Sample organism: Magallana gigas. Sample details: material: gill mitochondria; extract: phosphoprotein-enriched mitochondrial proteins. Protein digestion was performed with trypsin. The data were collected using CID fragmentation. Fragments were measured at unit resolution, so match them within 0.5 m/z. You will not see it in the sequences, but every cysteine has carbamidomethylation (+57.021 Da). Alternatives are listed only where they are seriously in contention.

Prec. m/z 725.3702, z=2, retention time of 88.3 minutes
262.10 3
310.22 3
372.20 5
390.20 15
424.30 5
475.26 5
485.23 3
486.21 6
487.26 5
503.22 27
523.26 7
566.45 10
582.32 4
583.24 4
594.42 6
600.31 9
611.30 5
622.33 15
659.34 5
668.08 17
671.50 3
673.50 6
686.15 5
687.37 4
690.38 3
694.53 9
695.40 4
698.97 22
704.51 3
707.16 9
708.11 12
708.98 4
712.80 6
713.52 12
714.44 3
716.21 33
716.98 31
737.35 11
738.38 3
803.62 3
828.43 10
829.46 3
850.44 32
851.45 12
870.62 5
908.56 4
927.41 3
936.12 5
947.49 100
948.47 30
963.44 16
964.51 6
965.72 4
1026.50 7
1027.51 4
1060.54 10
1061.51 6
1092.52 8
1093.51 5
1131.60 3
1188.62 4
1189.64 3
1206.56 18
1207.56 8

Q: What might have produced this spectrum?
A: CTQLPAYNILEK, probability 99%

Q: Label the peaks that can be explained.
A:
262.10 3 b_2
310.22 3 n/a
372.20 5 n/a
390.20 15 b_3
424.30 5 n/a
475.26 5 a_4
485.23 3 b_4-H2O
486.21 6 b_4-NH3
487.26 5 n/a
503.22 27 b_4
523.26 7 n/a
566.45 10 n/a
582.32 4 b_5-H2O
583.24 4 b_5-NH3
594.42 6 n/a
600.31 9 b_5
611.30 5 n/a
622.33 15 n/a
659.34 5 n/a
668.08 17 n/a
671.50 3 n/a
673.50 6 n/a
686.15 5 n/a
687.37 4 n/a
690.38 3 n/a
694.53 9 n/a
695.40 4 n/a
698.97 22 n/a
704.51 3 n/a
707.16 9 n/a
708.11 12 n/a
708.98 4 n/a
712.80 6 n/a
713.52 12 n/a
714.44 3 n/a
716.21 33 parent-H2O++
716.98 31 n/a
737.35 11 n/a
738.38 3 n/a
803.62 3 n/a
828.43 10 n/a
829.46 3 n/a
850.44 32 y_7
851.45 12 y_7 M+1
870.62 5 n/a
908.56 4 n/a
927.41 3 n/a
936.12 5 n/a
947.49 100 y_8
948.47 30 n/a
963.44 16 n/a
964.51 6 n/a
965.72 4 n/a
1026.50 7 n/a
1027.51 4 n/a
1060.54 10 y_9
1061.51 6 b_9
1092.52 8 n/a
1093.51 5 n/a
1131.60 3 n/a
1188.62 4 y_10
1189.64 3 y_10 M+1
1206.56 18 n/a
1207.56 8 n/a